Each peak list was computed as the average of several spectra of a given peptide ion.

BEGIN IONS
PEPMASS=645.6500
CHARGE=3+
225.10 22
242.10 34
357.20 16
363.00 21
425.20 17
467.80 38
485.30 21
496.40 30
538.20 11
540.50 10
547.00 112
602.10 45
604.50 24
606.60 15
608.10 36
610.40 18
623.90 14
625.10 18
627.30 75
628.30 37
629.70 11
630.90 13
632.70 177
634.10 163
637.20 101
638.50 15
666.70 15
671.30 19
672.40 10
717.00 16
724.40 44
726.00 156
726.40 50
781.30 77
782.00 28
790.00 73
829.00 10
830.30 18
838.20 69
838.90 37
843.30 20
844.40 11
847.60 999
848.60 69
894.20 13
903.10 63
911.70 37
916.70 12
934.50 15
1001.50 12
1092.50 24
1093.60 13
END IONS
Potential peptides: {"IQDQWGDTGPLSPDHLR": "very strong"}
Molecular formula: C84H127N25O28
Share of listed intensity explained: 66%
Bonds covered: 11 of 16
Protein's organism: Schizosaccharomyces pombe
Order taken from the database: P10-L11, P13-R17
Assignments: 637.20 = y5; 724.40 = y6; 467.80 = y8^2; 496.40 = y9^2; 1092.50 = y10; 547.00 = y10^2; 604.50 = y11^2; 632.70 = y12^2; 726.00 = y13^2; 790.00 = y14^2; 847.60 = y15^2; 911.70 = y16^2; 608.10 = y16^3; 242.10 = b2; 485.30 = b4; 843.30 = b7; 225.10 = b2-17; 844.40 = b7 M+1; 1093.60 = y10 M+1

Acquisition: This sample is of Schizosaccharomyces pombe origin. How were the ions fragmented? By CID. Fragment masses are of low resolution, good to about 0.5 m/z.